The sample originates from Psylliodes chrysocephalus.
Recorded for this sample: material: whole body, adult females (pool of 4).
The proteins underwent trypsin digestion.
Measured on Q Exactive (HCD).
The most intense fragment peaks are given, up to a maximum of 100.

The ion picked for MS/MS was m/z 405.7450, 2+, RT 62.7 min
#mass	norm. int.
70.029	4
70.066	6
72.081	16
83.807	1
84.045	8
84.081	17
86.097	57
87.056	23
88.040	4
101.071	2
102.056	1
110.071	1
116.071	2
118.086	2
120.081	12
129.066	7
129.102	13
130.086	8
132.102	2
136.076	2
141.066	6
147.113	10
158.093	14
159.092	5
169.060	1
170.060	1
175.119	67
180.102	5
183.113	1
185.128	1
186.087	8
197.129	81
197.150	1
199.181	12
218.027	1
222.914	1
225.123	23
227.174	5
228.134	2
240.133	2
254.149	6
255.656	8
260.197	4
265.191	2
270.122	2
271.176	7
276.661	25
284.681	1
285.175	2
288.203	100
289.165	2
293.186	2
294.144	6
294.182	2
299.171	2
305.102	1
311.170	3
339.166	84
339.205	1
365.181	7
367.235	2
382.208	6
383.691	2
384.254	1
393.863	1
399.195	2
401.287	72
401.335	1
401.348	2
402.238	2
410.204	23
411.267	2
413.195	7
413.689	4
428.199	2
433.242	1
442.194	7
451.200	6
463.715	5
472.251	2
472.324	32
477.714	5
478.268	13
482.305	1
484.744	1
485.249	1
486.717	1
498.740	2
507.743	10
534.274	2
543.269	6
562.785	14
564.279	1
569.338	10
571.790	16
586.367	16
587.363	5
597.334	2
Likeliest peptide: (-17.03)-QLNALLR, 98%
Modified residues: cyclisation to pyroglutamate on the N-terminus; Calculated monoisotopic mass: 809.4759 Da; Mass error: -0.6 ppm; Backbone bonds with an ion: 5 of 6
Peak labels:
* 84.05 = a1
* 86.10 = imm. L/I
* 87.06 = imm. N
* 101.07 = imm. Q
* 158.09 = y1-NH3
* 175.12 = y1
* 185.13 = internal-AL
* 186.09 = internal-NA
* 197.13 = a2
* 199.18 = internal-LL-CO
* 225.12 = b2
* 227.17 = internal-LL
* 228.13 = internal-LN
* 271.18 = y2-NH3
* 285.18 = y5-NH3²⁺
* 288.20 = y2
* 299.17 = internal-LNA
* 311.17 = a3
* 339.17 = b3
* 382.21 = a4
* 401.29 = y3
* 410.20 = b4
* 472.32 = y4
* 569.34 = y5-NH3
* 586.37 = y5